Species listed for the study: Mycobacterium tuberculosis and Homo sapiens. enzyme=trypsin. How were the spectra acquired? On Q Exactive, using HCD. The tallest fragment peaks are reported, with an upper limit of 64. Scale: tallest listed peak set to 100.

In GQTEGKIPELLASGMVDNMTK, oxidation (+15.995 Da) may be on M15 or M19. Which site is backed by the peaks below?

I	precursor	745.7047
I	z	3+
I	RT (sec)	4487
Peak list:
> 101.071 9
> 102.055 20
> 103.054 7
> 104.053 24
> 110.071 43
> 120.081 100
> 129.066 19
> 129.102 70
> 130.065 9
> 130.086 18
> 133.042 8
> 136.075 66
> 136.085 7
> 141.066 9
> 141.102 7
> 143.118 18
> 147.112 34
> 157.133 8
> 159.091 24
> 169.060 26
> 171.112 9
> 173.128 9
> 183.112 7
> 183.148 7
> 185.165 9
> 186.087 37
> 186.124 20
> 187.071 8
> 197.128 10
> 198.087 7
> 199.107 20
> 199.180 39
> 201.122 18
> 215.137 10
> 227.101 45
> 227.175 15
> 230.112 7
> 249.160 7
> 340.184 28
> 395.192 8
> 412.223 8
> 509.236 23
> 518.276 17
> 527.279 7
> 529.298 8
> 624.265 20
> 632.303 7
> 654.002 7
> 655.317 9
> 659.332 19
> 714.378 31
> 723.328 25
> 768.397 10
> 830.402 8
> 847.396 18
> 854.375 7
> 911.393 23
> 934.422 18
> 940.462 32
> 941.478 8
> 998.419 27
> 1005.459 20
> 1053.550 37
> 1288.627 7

GQTEGKIPELLASGMVDNM(ox)TK, with M19 as the site. Putting the modification on M19 matches y4 at 509.236, y5 at 624.265 and y6 at 723.328; putting it on M15 does not.

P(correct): 0.99
What each peak is: imm(Q) (101.071) | imm(E) (102.055) | imm(M) (104.053) | y1-H2O (129.102) | y1-NH3 (130.086) | y1 (147.112) | b2-NH3 (169.060) | b2 (186.087) | int IPE (340.184) | y3 (395.192) | y4 (509.236) | b10-H2O++ (518.276) | b10++ (527.279) | y5 (624.265) | y6-CH4SO (659.332) | b7 (714.378) | y6 (723.328) | y8-CH4SO (847.396) | y7 (854.375) | y8 (911.393) | y9-CH4SO (934.422) | b9 (940.462) | y9 (998.419) | y10-CH4SO (1005.459) | b10 (1053.550)